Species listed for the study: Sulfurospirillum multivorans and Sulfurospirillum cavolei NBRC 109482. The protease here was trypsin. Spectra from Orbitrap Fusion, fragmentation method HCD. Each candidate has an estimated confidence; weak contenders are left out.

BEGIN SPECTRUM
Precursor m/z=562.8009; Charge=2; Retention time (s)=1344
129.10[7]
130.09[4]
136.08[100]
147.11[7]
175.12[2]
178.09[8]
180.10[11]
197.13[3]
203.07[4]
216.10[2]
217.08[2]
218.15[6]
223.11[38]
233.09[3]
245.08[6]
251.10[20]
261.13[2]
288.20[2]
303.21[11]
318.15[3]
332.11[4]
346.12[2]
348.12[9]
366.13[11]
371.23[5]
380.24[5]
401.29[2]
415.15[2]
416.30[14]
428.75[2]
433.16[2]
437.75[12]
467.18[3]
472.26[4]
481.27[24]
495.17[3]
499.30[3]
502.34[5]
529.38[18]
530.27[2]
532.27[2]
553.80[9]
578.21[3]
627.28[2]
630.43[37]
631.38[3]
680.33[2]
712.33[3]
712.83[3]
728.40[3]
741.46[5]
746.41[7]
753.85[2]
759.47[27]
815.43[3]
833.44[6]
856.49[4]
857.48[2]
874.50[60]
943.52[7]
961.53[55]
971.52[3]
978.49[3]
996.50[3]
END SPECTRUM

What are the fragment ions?
mz,ion
129.10,y1-H2O+
130.09,y1-NH3+
136.08,Y immonium
147.11,y1+
203.07,internal SD
217.08,internal DE-CO
223.11,a2+
233.09,b2-H2O+
245.08,internal DE
251.10,b2+
303.21,y2+
332.11,internal SDE
346.12,internal DET
348.12,b3-H2O+
366.13,b3+
371.23,y6-H2O++
380.24,y6++
416.30,y3+
428.75,y7-H2O++
433.16,internal SDET
437.75,y7++
467.18,a4+
472.26,y8-H2O++
481.27,y8++
495.17,b4+
529.38,y4+
553.80,precursor-H2O++
578.21,b5-H2O+
630.43,y5+
741.46,y6-H2O+
759.47,y6+
856.49,y7-H2O+
857.48,y7-NH3+
874.50,y7+
943.52,y8-H2O+
961.53,y8+
978.49,b8+

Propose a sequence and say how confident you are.
YSDETIIRK
Conf.: 99%

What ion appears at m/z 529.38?
That peak, m/z 529.38, is y4+: the last 4 residues (IIRK), charge 1+.

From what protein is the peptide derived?
Large ribosomal subunit protein uL6 (rplF, A0AA86E0H0, Sulfurospirillum multivorans), residues 163 to 171.

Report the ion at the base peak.
m/z: 136.08 | Ion: Y immonium | Description: the immonium ion of tyrosine